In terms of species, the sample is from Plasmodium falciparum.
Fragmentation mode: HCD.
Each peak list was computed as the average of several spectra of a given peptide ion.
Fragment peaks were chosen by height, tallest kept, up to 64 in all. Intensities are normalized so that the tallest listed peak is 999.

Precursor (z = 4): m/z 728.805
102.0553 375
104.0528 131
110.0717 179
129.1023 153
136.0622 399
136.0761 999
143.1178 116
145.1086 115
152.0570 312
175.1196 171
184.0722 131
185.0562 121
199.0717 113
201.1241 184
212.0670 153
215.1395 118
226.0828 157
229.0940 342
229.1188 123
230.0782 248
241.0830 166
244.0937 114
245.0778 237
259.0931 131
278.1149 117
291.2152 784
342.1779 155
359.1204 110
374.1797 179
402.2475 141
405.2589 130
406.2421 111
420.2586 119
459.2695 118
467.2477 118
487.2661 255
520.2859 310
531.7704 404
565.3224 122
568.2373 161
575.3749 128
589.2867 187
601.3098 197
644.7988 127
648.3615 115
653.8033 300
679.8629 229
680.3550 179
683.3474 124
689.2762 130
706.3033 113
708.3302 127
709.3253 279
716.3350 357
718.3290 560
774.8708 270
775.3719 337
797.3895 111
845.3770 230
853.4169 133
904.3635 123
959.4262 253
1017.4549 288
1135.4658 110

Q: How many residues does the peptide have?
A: 21 residues long.

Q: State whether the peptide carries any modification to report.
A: Yes. On the peptide: an iTRAQ 4-plex tag on the N-terminus and an iTRAQ 4-plex tag on K21.

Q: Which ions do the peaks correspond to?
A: 136.0761 = imm(Y) | 291.2152 = y1 | 102.0553 = imm(E) | 716.3350 = b5 | 520.2859 = y3 | 487.2661 = b3 | 959.4262 = b7 | 845.3770 = b6 | 601.3098 = b4 | 374.1797 = b2 | 342.1779 = y4(2+) | 683.3474 = y4 | 459.2695 = a3 | 145.1086 = tag ion | 406.2421 = y2 | 797.3895 = y5 | 359.1204 = internal NDE

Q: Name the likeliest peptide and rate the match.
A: (+144.10)-DNINDENYNDENYNDENYNDK(+144.10) - high, 99%